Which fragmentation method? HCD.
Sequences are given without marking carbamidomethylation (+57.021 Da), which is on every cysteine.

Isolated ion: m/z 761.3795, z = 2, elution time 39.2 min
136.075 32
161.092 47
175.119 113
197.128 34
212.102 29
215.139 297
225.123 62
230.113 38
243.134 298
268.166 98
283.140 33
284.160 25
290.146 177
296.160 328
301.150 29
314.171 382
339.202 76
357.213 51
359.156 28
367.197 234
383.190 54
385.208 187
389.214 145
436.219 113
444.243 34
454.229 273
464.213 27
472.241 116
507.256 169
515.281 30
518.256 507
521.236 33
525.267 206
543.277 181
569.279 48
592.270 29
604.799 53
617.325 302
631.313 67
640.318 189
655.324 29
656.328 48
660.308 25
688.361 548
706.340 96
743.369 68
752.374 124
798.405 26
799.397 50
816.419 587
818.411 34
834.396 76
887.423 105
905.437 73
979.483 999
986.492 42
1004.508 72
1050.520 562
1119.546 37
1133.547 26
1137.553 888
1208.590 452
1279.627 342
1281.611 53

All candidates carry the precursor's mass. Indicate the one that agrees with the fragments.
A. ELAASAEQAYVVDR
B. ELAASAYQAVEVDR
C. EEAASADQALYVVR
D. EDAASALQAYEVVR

B

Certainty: 0.99
Fragment annotation:
| m/z | ion |
|---|---|
| 136.075 | immonium Y |
| 175.119 | y1 |
| 212.102 | internal-AAS-H2O |
| 215.139 | a2 |
| 225.123 | b2-H2O |
| 230.113 | internal-AAS |
| 243.134 | b2 |
| 290.146 | y2 |
| 296.160 | b3-H2O |
| 301.150 | internal-AASA |
| 314.171 | b3 |
| 357.213 | a4 |
| 367.197 | b4-H2O |
| 385.208 | b4 |
| 389.214 | y3 |
| 444.243 | a5 |
| 454.229 | b5-H2O |
| 472.241 | b5 |
| 515.281 | a6 |
| 518.256 | y4 |
| 525.267 | b6-H2O |
| 543.277 | b6 |
| 569.279 | y10++ |
| 604.799 | y11++ |
| 617.325 | y5 |
| 631.313 | y12-H2O++ |
| 640.318 | y12++ |
| 688.361 | y6 |
| 706.340 | b7 |
| 752.374 | precursor-H2O++ |
| 798.405 | y7-H2O |
| 799.397 | y7-NH3 |
| 816.419 | y7 |
| 834.396 | b8 |
| 887.423 | b9-H2O |
| 905.437 | b9 |
| 979.483 | y8 |
| 986.492 | b10-H2O |
| 1004.508 | b10 |
| 1050.520 | y9 |
| 1119.546 | y10-H2O |
| 1133.547 | b11 |
| 1137.553 | y10 |
| 1208.590 | y11 |
| 1279.627 | y12 |